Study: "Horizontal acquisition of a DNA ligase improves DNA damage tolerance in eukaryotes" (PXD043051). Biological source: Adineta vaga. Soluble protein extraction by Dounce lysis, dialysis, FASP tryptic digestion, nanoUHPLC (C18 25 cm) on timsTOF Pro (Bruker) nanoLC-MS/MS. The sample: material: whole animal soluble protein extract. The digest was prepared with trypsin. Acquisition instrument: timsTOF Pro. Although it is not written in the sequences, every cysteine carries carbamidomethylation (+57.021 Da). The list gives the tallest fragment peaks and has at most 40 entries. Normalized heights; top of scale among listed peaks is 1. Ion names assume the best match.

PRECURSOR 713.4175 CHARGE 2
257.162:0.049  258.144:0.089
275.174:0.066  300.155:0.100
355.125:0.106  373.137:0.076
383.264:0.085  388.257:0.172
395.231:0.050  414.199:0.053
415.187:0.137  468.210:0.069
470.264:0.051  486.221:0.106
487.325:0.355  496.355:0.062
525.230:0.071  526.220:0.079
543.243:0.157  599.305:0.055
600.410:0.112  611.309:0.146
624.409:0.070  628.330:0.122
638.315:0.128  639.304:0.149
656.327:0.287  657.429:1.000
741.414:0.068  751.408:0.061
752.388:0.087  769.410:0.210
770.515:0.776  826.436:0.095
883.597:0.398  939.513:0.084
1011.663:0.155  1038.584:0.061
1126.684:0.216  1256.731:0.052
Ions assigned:
257.162: y2-H2O
258.144: y2-NH3
275.174: y2
300.155: b3
355.125: internal EDQ-H2O
373.137: internal EDQ
383.264: internal LGIV
388.257: y3
415.187: b4
470.264: internal DQLL
486.221: internal LEDQ
487.325: y4
525.230: b5-H2O
526.220: b5-NH3
543.243: b5
600.410: y5
628.330: a6
638.315: b6-H2O
639.304: b6-NH3
656.327: b6
657.429: y6
741.414: a7
751.408: b7-H2O
752.388: b7-NH3
769.410: b7
770.515: y7
826.436: b8
883.597: y8
939.513: b9
1011.663: y9
1038.584: b10
1126.684: y10
Call: GLEDQLLGIVIQK
Certainty: confident
Modified residues: none
Molecular formula: C64H112N16O20
Error: -2.4 ppm
Backbone bonds with an ion: 9 of 12
Observed mass: 1424.820 Da
Residues whose order the peaks leave open: G1-E3, Q12-K13